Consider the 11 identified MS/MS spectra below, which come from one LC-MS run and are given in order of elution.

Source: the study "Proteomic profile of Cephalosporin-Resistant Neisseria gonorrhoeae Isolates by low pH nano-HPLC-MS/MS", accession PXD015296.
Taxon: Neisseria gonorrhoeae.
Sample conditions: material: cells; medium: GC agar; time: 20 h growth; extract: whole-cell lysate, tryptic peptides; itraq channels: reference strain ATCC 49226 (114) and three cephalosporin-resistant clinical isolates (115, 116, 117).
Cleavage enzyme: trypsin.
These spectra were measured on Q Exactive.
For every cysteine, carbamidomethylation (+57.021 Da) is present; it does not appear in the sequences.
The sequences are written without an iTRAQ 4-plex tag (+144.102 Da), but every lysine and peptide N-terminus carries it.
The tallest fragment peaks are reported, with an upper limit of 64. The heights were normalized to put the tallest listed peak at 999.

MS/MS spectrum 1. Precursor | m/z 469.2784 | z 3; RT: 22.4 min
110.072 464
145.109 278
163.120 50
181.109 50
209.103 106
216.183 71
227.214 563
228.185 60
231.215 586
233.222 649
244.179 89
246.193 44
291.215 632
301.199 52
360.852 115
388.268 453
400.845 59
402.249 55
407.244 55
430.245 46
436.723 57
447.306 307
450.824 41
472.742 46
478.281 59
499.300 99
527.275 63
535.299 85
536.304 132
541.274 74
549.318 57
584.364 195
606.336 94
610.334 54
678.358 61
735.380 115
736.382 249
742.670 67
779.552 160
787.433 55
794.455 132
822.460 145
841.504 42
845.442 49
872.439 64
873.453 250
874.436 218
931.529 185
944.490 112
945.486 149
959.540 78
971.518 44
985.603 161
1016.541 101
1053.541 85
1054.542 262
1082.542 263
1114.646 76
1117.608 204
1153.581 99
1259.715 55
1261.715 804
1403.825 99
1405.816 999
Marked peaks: 291.215 is y1; 447.306 is y3; 584.364 is y4; 985.603 is y6; 1114.646 is y7; 822.460 is b4; 1016.541 is b6; 549.318 is y7-NH3(2+); 1405.816 is p; 110.072 is immonium H; 145.109 is tag ion
Suggested sequence: FEKEHGVK (firm)
PTMs: only the fixed ones | Chemical formula: C56[13C]9H104N15[15N]3O16 | Calculated mass: 1404.8091 Da | Neutral mass: 1404.813 Da

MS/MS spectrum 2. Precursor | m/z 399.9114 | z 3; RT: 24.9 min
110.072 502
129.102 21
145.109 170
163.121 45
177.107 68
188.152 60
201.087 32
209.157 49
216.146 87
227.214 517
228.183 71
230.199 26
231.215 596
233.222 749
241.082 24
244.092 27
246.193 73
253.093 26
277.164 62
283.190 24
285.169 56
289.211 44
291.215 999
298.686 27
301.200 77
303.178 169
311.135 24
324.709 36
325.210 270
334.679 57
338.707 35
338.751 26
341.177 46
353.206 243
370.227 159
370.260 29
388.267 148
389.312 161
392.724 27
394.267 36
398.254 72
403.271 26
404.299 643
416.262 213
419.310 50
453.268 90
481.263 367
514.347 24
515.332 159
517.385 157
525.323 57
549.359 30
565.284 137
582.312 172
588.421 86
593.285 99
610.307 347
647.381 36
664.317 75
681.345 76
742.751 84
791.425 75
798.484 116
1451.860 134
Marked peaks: 291.215 is y1; 404.299 is y2; 517.385 is y3; 588.421 is y4; 216.146 is b1; 353.206 is b2; 177.107 is b2(2+); 481.263 is b3; 610.307 is b4; 681.345 is b5; 341.177 is b5(2+); 593.285 is b4-NH3; 664.317 is b5-NH3; 188.152 is a1; 325.210 is a2; 453.268 is a3; 582.312 is a4; 201.087 is internal-EA; 110.072 is immonium H; 145.109 is tag ion
Suggested sequence: AHQEALLK (firm)
PTMs: only the fixed ones | Chemical formula: C48[13C]6H92N14[15N]2O14 | Calculated mass: 1196.7121 Da | Neutral mass: 1196.712 Da

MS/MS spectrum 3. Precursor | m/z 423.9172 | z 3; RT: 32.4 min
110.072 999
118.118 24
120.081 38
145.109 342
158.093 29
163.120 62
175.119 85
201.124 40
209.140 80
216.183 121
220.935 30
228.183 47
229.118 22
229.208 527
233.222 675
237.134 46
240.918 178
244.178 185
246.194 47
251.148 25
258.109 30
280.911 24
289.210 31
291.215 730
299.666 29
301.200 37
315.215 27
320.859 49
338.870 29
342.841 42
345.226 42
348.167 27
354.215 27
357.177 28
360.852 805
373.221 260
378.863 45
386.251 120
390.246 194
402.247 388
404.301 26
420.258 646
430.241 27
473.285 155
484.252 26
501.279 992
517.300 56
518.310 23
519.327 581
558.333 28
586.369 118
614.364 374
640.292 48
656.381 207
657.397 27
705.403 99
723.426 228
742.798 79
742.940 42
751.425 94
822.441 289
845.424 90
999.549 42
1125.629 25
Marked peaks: 291.215 is y1; 420.258 is y2; 519.327 is y3; 656.381 is y4; 244.178 is b1; 373.221 is b2; 501.279 is b3; 614.364 is b4; 751.425 is b5; 402.247 is y2-H2O; 484.252 is b3-NH3; 216.183 is a1; 345.226 is a2; 473.285 is a3; 586.369 is a4; 723.426 is a5; 201.124 is internal-VE-CO; 209.140 is internal-HV-CO; 229.118 is internal-VE; 237.134 is internal-HV; 251.148 is internal-LH; 258.109 is internal-EQ; 110.072 is immonium H; 145.109 is tag ion
Suggested sequence: VEQLHVEK (firm)
PTMs: only the fixed ones | Chemical formula: C51[13C]6H96N14[15N]2O16 | Calculated mass: 1268.7332 Da | Neutral mass: 1268.730 Da

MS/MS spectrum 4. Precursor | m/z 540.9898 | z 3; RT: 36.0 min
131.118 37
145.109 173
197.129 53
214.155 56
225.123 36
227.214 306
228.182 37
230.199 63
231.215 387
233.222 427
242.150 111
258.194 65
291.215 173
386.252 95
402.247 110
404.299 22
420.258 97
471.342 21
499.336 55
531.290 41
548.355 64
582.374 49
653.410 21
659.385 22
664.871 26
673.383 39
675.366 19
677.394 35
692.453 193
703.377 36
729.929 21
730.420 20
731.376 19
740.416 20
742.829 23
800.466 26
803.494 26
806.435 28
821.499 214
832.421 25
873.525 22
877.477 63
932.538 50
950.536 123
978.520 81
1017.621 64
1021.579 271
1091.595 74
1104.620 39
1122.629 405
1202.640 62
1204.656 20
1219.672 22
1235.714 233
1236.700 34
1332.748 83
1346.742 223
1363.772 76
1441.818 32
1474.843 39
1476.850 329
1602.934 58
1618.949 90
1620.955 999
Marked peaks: 291.215 is y1; 420.258 is y2; 692.453 is y3; 821.499 is y4; 950.536 is y5; 1021.579 is y6; 1122.629 is y7; 1235.714 is y8; 1363.772 is y9; 258.194 is b1; 386.252 is b2; 499.336 is b3; 800.466 is b6; 402.247 is y2-H2O; 803.494 is y4-H2O; 932.538 is y5-H2O; 1104.620 is y7-H2O; 1346.742 is y9-NH3; 673.383 is y9-H2O(2+); 582.374 is b4-H2O; 653.410 is b5-H2O; 230.199 is a1; 471.342 is a3; 1620.955 is p; 531.290 is internal-EEK; 145.109 is tag ion
Suggested sequence: LQLTAEEKEK (firm)
PTMs: only the fixed ones | Chemical formula: C63[13C]9H125N16[15N]3O22 | Calculated mass: 1619.9460 Da | Neutral mass: 1619.948 Da

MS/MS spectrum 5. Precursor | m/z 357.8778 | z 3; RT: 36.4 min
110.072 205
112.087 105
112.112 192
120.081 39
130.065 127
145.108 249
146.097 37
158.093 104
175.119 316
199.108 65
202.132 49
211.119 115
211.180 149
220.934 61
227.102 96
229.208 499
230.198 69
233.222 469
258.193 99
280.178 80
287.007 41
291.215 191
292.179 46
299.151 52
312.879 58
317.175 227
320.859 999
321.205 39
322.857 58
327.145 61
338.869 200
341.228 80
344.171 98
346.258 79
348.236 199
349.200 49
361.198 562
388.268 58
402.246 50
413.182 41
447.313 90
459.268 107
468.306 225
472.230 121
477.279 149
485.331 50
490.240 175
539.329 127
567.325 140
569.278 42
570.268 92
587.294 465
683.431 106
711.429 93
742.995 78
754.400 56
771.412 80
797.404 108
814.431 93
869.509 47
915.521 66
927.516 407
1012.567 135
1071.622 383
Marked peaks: 175.119 is y1; 361.198 is y2; 490.240 is y3; 587.294 is y4; 814.431 is y6; 258.193 is b1; 485.331 is b3; 711.429 is b5; 158.093 is y1-NH3; 344.171 is y2-NH3; 472.230 is y3-H2O; 569.278 is y4-H2O; 570.268 is y4-NH3; 797.404 is y6-NH3; 468.306 is b3-NH3; 230.198 is a1; 683.431 is a5; 1071.622 is p; 413.182 is internal-PEW; 112.087 is immonium R-NH3; 145.108 is tag ion
Suggested sequence: LARPEWR (firm)
PTMs: only the fixed ones | Chemical formula: C46[13C]3H78N15[15N]O11 | Calculated mass: 1070.6107 Da | Neutral mass: 1070.612 Da

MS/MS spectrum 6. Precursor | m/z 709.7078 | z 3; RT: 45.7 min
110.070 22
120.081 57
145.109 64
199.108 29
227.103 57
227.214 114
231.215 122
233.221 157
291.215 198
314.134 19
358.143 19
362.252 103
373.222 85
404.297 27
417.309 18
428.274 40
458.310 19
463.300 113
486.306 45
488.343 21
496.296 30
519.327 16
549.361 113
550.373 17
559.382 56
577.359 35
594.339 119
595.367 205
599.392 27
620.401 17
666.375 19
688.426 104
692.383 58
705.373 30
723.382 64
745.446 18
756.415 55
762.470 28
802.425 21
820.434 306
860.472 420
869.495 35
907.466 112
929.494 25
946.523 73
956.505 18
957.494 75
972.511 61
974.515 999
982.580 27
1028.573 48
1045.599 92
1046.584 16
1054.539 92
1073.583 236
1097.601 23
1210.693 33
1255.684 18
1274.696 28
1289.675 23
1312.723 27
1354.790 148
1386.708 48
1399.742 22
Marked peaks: 291.215 is y1; 362.252 is y2; 463.300 is y3; 594.339 is y4; 723.382 is y5; 820.434 is y6; 907.466 is y7; 1054.539 is y8; 417.309 is b1; 488.343 is b2; 559.382 is b3; 688.426 is b4; 745.446 is b5; 373.222 is b5(2+); 860.472 is b6; 974.515 is b7; 1073.583 is b8; 705.373 is y5-H2O; 802.425 is y6-H2O; 956.505 is b7-H2O; 957.494 is b7-NH3; 1289.675 is b10-H2O; 1386.708 is b11-H2O; 946.523 is a7; 199.108 is internal-PE-CO; 227.103 is internal-PE; 314.134 is internal-SPE; 358.143 is internal-PEM; 120.081 is immonium F; 145.109 is tag ion
Suggested sequence: KAAEGDNVFSPEMTAK (firm)
PTMs: only the fixed ones | Chemical formula: C84[13C]9H151N22[15N]3O29S | Calculated mass: 2126.1043 Da | Neutral mass: 2126.102 Da

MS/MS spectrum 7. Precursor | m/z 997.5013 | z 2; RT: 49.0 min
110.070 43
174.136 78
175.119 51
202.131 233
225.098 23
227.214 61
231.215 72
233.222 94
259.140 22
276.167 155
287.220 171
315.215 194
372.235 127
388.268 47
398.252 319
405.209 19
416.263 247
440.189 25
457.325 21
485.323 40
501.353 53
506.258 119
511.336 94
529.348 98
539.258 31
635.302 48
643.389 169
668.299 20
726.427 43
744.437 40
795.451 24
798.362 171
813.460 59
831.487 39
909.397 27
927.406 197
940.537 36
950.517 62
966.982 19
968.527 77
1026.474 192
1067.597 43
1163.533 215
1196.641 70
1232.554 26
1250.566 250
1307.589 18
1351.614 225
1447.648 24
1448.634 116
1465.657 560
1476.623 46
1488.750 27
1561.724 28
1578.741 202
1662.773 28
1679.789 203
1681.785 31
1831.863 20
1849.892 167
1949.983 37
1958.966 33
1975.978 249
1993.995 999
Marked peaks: 175.119 is y1; 276.167 is y2; 405.209 is y3; 506.258 is y4; 635.302 is y5; 798.362 is y6; 927.406 is y7; 1026.474 is y8; 1163.533 is y9; 1250.566 is y10; 1351.614 is y11; 1465.657 is y12; 1578.741 is y13; 1679.789 is y14; 202.131 is b1; 315.215 is b2; 416.263 is b3; 529.348 is b4; 643.389 is b5; 744.437 is b6; 968.527 is b8; 1067.597 is b9; 1196.641 is b10; 1488.750 is b12; 259.140 is y2-NH3; 909.397 is y7-H2O; 1232.554 is y10-H2O; 1447.648 is y12-H2O; 1448.634 is y12-NH3; 1561.724 is y13-NH3; 1662.773 is y14-NH3; 398.252 is b3-H2O; 511.336 is b4-H2O; 726.427 is b6-H2O; 813.460 is b7-H2O; 950.517 is b8-H2O; 174.136 is a1; 287.220 is a2; 388.268 is a3; 501.353 is a4; 940.537 is a8; 1993.995 is p; 225.098 is internal-SH; 440.189 is internal-NTSH; 110.070 is immonium H
Suggested sequence: GITINTSHVEYETETR (firm)
PTMs: only the fixed ones | Chemical formula: C82[13C]3H136N23[15N]O31 | Calculated mass: 1992.9874 Da | Neutral mass: 1992.988 Da

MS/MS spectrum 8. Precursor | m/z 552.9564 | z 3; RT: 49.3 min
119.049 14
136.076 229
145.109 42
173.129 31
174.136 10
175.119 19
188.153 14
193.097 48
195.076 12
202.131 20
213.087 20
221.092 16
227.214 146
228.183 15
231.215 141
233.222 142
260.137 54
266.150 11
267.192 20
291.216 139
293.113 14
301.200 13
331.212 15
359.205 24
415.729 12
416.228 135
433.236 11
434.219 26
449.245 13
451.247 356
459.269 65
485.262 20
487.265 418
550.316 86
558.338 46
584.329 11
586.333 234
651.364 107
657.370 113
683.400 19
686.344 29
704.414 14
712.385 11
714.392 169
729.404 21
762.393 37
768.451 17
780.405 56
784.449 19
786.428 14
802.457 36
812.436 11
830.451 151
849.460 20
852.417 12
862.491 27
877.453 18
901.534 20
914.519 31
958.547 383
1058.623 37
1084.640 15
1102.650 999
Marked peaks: 291.216 is y1; 451.247 is y2; 550.316 is y3; 651.364 is y4; 780.405 is y5; 260.137 is b1; 359.205 is b2; 416.228 is b3; 487.265 is b4; 586.333 is b5; 657.370 is b6; 714.392 is b7; 877.453 is b8; 433.236 is y2-H2O; 434.219 is y2-NH3; 762.393 is y5-H2O; 331.212 is a2; 459.269 is a4; 558.338 is a5; 849.460 is a8; 193.097 is internal-GY-CO; 221.092 is internal-GY; 293.113 is internal-YE; 136.076 is immonium Y; 145.109 is tag ion
Suggested sequence: DVGAVAGYETVCK (firm)
PTMs: only the fixed ones | Chemical formula: C66[13C]6H117N17[15N]2O23S | Calculated mass: 1655.8432 Da | Neutral mass: 1655.847 Da

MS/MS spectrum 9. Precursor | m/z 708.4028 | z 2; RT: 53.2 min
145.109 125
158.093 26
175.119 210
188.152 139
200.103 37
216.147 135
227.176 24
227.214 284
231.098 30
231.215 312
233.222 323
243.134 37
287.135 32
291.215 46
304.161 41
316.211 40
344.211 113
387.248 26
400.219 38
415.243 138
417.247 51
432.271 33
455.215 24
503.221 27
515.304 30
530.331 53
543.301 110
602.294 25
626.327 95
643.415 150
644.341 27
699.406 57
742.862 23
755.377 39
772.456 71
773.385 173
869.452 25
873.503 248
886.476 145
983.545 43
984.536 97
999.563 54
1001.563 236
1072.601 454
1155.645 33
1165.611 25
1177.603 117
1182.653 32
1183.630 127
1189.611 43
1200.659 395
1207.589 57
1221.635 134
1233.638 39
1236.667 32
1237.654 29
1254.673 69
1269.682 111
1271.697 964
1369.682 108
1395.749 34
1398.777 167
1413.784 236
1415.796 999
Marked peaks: 175.119 is y1; 304.161 is y2; 417.247 is y3; 530.331 is y4; 643.415 is y5; 772.456 is y6; 873.503 is y7; 1001.563 is y8; 1072.601 is y9; 1200.659 is y10; 216.147 is b1; 415.243 is b3; 543.301 is b4; 773.385 is b6; 886.476 is b7; 999.563 is b8; 158.093 is y1-NH3; 287.135 is y2-NH3; 400.219 is y3-NH3; 983.545 is y8-H2O; 984.536 is y8-NH3; 1182.653 is y10-H2O; 1183.630 is y10-NH3; 755.377 is b6-H2O; 869.452 is b7-NH3; 188.152 is a1; 316.211 is a2; 387.248 is a3; 515.304 is a4; 1415.796 is p; 200.103 is internal-QA; 227.176 is internal-LL; 231.098 is internal-TE; 243.134 is internal-EL; 145.109 is tag ion
Suggested sequence: AQAQTELLLER (firm)
PTMs: only the fixed ones | Chemical formula: C58[13C]3H106N17[15N]O20 | Calculated mass: 1414.7902 Da | Neutral mass: 1414.791 Da

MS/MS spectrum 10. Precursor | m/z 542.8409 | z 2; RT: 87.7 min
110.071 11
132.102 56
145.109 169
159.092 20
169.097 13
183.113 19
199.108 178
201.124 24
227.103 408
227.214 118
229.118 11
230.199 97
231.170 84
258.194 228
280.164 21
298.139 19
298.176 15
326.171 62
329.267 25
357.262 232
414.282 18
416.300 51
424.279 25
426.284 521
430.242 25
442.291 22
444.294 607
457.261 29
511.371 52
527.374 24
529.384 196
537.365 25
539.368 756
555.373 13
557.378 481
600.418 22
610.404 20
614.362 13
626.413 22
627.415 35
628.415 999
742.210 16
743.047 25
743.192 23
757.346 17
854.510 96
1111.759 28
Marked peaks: 132.102 is y1; 231.170 is y2; 258.194 is b1; 357.262 is b2; 444.294 is b3; 557.378 is b4; 628.415 is b5; 854.510 is b7; 426.284 is b3-H2O; 539.368 is b4-H2O; 610.404 is b5-H2O; 230.199 is a1; 329.267 is a2; 416.300 is a3; 529.384 is a4; 600.418 is a5; 169.097 is internal-AP; 183.113 is internal-SL-H2O; 199.108 is internal-PE-CO; 201.124 is internal-SL; 227.103 is internal-PE; 229.118 is internal-EV; 298.139 is internal-APE; 326.171 is internal-PEV; 145.109 is tag ion
Suggested sequence: IVSLAPEVL (firm)
PTMs: only the fixed ones | Chemical formula: C48[13C]3H89N10[15N]O14 | Calculated mass: 1083.6661 Da | Neutral mass: 1083.667 Da

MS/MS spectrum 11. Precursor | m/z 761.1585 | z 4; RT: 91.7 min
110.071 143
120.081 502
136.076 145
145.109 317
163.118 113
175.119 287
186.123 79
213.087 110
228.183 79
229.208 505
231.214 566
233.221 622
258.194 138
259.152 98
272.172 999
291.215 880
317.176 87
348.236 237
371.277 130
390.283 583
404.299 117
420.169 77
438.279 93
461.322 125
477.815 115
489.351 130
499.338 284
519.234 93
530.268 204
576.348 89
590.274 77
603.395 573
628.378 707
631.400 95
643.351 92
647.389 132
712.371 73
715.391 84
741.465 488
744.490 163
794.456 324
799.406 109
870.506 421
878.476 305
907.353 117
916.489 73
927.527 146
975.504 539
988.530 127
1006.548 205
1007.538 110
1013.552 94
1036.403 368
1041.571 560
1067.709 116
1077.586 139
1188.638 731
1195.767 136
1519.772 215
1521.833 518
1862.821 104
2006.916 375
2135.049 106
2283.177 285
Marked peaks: 175.119 is y1; 715.391 is y6; 975.504 is y8; 631.400 is b3; 744.490 is b4; 477.815 is b6(2+); 1067.709 is b7; 1195.767 is b8; 530.268 is y9-NH3(2+); 136.076 is immonium Y; 145.109 is tag ion
Suggested sequence: DKVLPLLQAESPDAEATPYSPWGIR (good)
PTMs: only the fixed ones | Chemical formula: C133[13C]6H217N33[15N]2O41 | Calculated mass: 3040.6113 Da | Neutral mass: 3040.605 Da
Probable co-eluting peptide: CDVASDDEINQVFADLGK [z=3] - 291.215 is y1; 348.236 is y2; 420.169 is b2; 461.322 is y3; 519.234 is b3; 576.348 is y4; 590.274 is b4; 647.389 is y5; 794.456 is y6; 907.353 is b7; 1036.403 is b8